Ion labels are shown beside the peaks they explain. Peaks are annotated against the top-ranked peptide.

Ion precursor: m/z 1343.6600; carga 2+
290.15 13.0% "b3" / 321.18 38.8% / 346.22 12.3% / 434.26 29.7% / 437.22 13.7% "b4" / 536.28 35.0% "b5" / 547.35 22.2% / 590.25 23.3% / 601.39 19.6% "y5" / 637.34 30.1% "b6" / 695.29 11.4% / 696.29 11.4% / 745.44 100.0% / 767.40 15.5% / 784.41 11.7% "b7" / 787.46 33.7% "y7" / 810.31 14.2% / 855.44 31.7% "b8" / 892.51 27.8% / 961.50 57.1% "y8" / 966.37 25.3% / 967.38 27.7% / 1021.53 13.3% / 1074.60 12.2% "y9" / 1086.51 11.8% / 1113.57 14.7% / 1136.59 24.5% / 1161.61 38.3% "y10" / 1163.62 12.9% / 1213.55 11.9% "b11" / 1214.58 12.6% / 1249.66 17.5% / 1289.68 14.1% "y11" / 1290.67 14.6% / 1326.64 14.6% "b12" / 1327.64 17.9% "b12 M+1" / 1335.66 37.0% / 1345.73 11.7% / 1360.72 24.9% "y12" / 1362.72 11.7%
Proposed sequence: AFAFVTFADDQIAQSLC[Propionamide]GEDLIIK 0.90
Formula: C122H188N28O38S; Monoisotopic mass: 2685.3360 Da; Precursor mass error: -11.4 ppm; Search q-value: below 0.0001; Taxon: Homo sapiens
Probably co-isolated: ETETFSDSSPIEIIDEFPTLISSK [z=2] - y3 321.18, y4 434.26, y5 547.35, b6 695.29, y8 892.51, y10 1136.59

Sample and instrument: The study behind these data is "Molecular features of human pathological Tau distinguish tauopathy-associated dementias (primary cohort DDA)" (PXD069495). Sample from Homo sapiens. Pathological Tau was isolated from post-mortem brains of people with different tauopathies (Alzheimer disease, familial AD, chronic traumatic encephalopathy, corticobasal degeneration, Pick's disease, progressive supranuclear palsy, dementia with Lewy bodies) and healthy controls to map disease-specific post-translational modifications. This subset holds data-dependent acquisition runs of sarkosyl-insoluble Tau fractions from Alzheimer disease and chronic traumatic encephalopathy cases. The digestion used trypsin. Acquired on timsTOF Pro.